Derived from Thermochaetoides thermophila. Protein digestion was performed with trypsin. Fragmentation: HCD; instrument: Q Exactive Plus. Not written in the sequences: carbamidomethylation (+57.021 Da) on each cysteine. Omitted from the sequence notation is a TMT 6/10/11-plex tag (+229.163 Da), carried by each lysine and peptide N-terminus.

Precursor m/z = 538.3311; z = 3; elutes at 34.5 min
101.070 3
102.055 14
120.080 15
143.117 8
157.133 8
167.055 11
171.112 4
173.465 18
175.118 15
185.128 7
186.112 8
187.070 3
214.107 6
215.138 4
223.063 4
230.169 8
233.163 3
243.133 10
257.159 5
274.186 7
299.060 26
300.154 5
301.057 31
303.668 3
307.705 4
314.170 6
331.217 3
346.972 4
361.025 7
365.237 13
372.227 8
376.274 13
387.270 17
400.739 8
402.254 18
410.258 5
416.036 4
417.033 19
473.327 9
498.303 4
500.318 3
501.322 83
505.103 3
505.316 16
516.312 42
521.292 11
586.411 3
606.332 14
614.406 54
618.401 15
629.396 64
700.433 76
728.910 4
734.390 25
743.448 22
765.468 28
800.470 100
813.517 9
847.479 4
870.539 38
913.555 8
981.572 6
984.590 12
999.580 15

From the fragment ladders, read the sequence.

With a charge of 3+, the precursor at m/z 538.3311 amounts to 1611.971 Da as a neutral molecule.

Series: y; read from: C-terminus; start: water plus a proton (19.018):
y1 175.118: +156.100 = R
y2 274.186: +99.068 = V
y3 387.270: +113.084 = L/I
y4 516.312: +129.042 = E
y5 629.396: +113.084 = L/I
y6 700.433: +71.037 = A
y7 813.517: +113.084 = L/I
y8 870.539: +57.022 = G
y9 999.580: +129.041 = E
From the last y ion to the whole peptide (MH+): 613.40 = a gap, left open

b series, reading in from the N-terminus, initial value a proton (1.007):
b1 331.217: +330.210 = T with the terminal +229.16
b2 402.254: +71.037 = A
b3 501.322: +99.068 = V
b4 614.406: +113.084 = L/I
b5 743.448: +129.042 = E
b6 800.470: +57.022 = G
b7 913.555: +113.085 = L/I
b8 984.590: +71.035 = A

The peptide assignment is TAVIEGLALEIVR, for which the calculated mass is 1611.976 Da. The masses do not tell L from I, so that choice is not read from the ladders.

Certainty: firm
Matched peaks: E immonium at 102.055, int. AV-CO at 143.117, int. LA-CO at 157.133, int. AV at 171.112, y1 at 175.118, int. LA at 185.128, int. EG at 187.070, int. IE-CO at 215.138, intact tag at 230.169, int. IE at 243.133, y2-NH3 at 257.159, y2 at 274.186, int. IEG at 300.154, int. ALE at 314.170, b1 at 331.217, y3 at 387.270, b2 at 402.254, a3 at 473.327, y4-H2O at 498.303, b3 at 501.322, y4 at 516.312, a4 at 586.411, b4 at 614.406, y5 at 629.396, y6 at 700.433, b5 at 743.448, b6 at 800.470, y7 at 813.517, y8 at 870.539, b7 at 913.555, y9-H2O at 981.572, b8 at 984.590, y9 at 999.580